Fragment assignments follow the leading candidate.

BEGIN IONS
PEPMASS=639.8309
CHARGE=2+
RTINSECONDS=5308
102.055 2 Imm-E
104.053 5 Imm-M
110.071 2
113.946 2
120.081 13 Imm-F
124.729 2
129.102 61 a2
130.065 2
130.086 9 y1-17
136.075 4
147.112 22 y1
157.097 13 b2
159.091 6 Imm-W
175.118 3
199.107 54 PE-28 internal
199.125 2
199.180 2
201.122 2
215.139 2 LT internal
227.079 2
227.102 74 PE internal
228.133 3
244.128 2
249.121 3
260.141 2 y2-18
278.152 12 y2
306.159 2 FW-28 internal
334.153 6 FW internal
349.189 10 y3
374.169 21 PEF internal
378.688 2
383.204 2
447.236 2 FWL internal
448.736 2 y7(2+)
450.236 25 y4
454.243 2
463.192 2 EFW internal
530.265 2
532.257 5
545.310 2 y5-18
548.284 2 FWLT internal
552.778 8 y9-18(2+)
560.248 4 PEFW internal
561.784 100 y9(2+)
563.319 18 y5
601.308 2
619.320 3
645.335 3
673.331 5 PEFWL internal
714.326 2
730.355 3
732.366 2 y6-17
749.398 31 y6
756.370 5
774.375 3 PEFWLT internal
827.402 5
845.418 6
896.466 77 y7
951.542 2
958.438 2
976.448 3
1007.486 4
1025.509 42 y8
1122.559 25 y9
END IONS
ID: GVPEFWLTAMK [confident, 99%]
Mods: none
Formula: C61H91N13O15S
Calculated mass: 1277.6478 Da
Explained intensity: 89%
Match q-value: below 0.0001
Protein match: Nucleosome assembly protein (Mp_6g17990, A0AAF6BT83)
Neutral mass: 1277.647 Da

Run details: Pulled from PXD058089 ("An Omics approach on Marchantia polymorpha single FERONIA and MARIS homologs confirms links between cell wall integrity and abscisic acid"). The sample originates from Marchantia polymorpha. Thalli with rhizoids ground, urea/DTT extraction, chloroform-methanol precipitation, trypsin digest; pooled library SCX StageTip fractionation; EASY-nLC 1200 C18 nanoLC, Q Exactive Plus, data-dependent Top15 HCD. Sample details: run type: fraction series; material: thallus with rhizoids; pooled conditions: Tak-1, Tak-2, Mpfer-1, Mpmri-1; extract: strong cation exchange fractionation; fraction: SCX fraction 8. Digestion protease: trypsin. Spectra were acquired by HCD fragmentation; the instrument was Q Exactive Plus.